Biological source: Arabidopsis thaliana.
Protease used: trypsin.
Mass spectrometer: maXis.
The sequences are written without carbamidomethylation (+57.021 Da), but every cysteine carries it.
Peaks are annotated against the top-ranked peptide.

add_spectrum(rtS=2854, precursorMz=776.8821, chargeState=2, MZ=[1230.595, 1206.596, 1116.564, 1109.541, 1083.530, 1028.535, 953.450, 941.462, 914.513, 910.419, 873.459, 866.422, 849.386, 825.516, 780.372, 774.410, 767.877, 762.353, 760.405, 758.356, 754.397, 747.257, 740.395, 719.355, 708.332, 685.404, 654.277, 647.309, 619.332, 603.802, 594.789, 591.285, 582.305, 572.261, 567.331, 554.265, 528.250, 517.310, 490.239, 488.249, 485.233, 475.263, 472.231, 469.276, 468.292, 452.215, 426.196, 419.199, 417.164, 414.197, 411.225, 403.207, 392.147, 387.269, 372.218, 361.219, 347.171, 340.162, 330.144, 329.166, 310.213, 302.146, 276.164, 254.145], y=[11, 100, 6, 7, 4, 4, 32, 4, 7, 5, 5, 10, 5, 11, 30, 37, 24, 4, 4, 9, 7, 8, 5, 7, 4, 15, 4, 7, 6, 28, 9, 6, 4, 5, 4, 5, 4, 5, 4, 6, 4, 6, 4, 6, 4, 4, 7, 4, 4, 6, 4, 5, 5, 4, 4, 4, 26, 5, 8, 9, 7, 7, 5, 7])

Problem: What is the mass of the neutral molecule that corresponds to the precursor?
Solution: Multiplying (m/z − 1.00728) by 2 gives a neutral mass of 1551.750 Da.

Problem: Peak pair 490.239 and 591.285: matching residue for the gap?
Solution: The residue matching the gap of 101.046 is threonine (T), residue mass 101.048.

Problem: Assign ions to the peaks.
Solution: y3+ (403.207), y4+ (490.239), y5+ (591.285), y6+ (719.355), y7+ (866.422), y8+ (953.450), y10+ (1109.541), y11+ (1206.596), y11++ (603.802), b3+ (347.171), y4-H2O+ (472.231), y7-NH3+ (849.386), y11-H2O++ (594.789), b3-H2O+ (329.166), b3-NH3+ (330.144), b6-H2O+ (582.305), precursor-H2O++ (767.877), internal PGVSF (488.249)

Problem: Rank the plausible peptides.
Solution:
#1 QAFPGVSFQTSMPR (0.99)

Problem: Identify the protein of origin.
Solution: Ubiquitin-like domain-containing protein (Q9FH07), residues 239 to 252; number of other genes with the same peptide: 4.

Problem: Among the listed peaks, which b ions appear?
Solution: b3.

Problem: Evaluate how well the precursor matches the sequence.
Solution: The calculated m/z is 776.8825, so the error is -0.5 ppm.